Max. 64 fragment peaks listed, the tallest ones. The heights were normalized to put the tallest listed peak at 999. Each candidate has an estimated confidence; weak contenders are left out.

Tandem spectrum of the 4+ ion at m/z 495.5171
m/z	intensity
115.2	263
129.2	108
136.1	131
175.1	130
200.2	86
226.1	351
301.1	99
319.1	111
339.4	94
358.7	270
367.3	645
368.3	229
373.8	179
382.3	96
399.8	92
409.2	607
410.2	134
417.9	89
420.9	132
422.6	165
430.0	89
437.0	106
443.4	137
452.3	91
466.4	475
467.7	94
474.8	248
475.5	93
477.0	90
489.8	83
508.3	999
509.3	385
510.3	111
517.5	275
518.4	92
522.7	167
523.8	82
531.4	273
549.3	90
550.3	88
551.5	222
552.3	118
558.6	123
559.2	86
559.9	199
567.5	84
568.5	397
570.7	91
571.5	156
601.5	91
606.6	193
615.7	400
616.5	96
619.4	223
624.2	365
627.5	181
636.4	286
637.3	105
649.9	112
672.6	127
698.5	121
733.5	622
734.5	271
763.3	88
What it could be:
1. RTYKVDANIGQPQVAYR, 99%
Modified residues: none
Molecular formula: C87H139N27O26
Calculated mass: 1978.0385 Da
Matched intensity: 46%
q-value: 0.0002
Species: Methylorubrum extorquens
Order not shown by the fragments: R1-K4, V5-D6, I9-G10, A15-Y16
Fragment matches: 508.3: y4, 367.3: y6(2+), 733.5: y6, 409.2: y3, 509.3: y4+i, 624.2: b11(2+), 636.4: y5, 531.4: b9(2+) or b4-H2O, 734.5: y6+i, 474.8: b8(2+), 559.9: b10(2+), 410.2: y3+i, 136.1: imm(Y), 175.1: y1, 672.6: b12(2+), 637.3: y5+i, 382.3: b6(2+), 549.3: b4, 417.9: b7(2+), 763.3: b6

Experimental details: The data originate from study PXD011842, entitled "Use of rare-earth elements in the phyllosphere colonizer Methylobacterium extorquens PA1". The origin of the sample is Methylorubrum extorquens PA1. The sample: strain: PA1; material: bacterial cells. enzyme=trypsin. MS instrument: Orbitrap Fusion | fragmentation: HCD. The fragment scans are low resolution (about ±0.5 m/z).